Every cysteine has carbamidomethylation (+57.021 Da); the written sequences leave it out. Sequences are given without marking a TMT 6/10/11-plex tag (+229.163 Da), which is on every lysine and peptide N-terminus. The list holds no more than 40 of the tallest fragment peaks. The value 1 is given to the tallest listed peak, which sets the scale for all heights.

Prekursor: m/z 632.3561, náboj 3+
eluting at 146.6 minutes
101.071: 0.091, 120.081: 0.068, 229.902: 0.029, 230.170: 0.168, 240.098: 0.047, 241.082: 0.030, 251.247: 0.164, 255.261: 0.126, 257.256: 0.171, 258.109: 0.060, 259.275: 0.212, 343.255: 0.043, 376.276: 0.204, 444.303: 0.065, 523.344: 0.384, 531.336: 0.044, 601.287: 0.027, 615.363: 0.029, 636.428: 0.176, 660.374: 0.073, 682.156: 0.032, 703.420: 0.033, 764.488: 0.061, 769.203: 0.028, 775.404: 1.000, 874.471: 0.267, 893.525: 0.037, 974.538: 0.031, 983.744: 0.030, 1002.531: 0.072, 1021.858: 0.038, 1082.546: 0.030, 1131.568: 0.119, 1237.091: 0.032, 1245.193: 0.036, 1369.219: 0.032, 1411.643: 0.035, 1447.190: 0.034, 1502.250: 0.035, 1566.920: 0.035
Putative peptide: LTSEDVQEQIFK
Confidence in the match: 0.99
Alternatives: n/a
Modified residues: only the fixed ones | Elemental formula: C79[13C]8H141N17[15N]2O27 | Calculated monoisotopic mass: 1894.0453 Da | Precursor mass error: +0.6 ppm | Matched intensity: 71% | Bond coverage: 11 of 11
Fragment annotation: 376.28 y(1), 523.34 y(2), 636.43 y(3), 764.49 y(4), 893.53 y(5), 343.26 b(1), 444.30 b(2), 531.34 b(3), 660.37 b(4), 775.40 b(5), 874.47 b(6), 1002.53 b(7), 1131.57 b(8), 974.54 a(7), 240.10 int(QE-18), 258.11 int(QE), 101.07 Q immonium, 120.08 F immonium, 230.17 whole tag

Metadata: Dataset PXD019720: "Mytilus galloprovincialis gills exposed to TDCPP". Organism of origin: Mytilus galloprovincialis. Sample details: run type: fraction series; material: gills; mixed conditions: control, solvent control (acetone) and TDCPP 10 µg/L at 7 and 28 days; extract: high pH reversed-phase peptide fraction; fraction: fraction 4. Peptides were produced with trypsin as the protease. Mass spectrometer: LTQ Orbitrap Elite.